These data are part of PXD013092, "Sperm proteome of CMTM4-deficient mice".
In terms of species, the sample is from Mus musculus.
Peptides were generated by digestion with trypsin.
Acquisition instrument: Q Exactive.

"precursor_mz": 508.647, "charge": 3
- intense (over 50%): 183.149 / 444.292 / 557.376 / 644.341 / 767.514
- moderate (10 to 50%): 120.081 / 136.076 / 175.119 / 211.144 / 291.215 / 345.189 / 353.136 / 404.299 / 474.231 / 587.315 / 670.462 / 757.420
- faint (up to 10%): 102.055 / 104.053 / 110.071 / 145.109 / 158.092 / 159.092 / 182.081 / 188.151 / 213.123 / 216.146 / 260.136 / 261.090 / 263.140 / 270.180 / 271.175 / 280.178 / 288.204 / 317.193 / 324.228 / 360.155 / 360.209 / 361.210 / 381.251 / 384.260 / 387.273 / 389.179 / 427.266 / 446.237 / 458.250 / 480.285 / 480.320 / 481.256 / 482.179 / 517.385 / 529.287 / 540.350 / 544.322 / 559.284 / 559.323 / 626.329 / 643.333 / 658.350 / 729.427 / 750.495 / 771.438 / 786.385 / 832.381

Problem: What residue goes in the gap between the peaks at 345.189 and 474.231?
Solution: The gap equals 129.042 and corresponds to glutamate (E), which has a residue mass of 129.043.

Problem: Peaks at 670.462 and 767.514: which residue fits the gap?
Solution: Between the peaks lies a gap of 97.052, matching proline (P), for which the residue mass is 97.053.

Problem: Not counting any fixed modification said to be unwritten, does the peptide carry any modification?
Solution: Yes, the peptide is modified: an iTRAQ 4-plex tag on the N-terminus.

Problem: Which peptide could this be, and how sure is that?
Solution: (itraq4)-AEELGLPILGVLR (almost certain)

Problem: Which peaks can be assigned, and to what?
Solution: [(102.055, "E immonium"), (145.109, "whole tag"), (158.092, "y1-NH3"), (175.119, "y1"), (183.149, "int LP-CO"), (188.151, "a1"), (211.144, "int LP"), (216.146, "b1"), (270.180, "int LGV"), (271.175, "y2-NH3"), (288.204, "y2"), (317.193, "a2"), (324.228, "int LPI"), (345.189, "b2"), (381.251, "int LGLP"), (384.260, "y7(2+)"), (387.273, "y3"), (427.266, "y4-NH3"), (444.292, "y4"), (446.237, "a3"), (474.231, "b3"), (480.320, "int PILGV"), (540.350, "y5-NH3"), (557.376, "y5"), (559.323, "a4"), (587.315, "b4"), (626.329, "b5-H2O"), (644.341, "b5"), (670.462, "y6"), (729.427, "a6"), (757.420, "b6"), (767.514, "y7")]

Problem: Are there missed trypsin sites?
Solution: No missed sites.

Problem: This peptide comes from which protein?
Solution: 3-ketoacyl-CoA thiolase A, peroxisomal (Acaa1a, Q921H8), residues 293 to 305; it is shared, with other genes numbering 1.

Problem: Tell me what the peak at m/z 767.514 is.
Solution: The signal at m/z 767.514 corresponds to y7, namely the last 7 residues (PILGVLR), charge 1+.

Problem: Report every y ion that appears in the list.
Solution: y1, y2, y3, y4, y5, y6 and y7.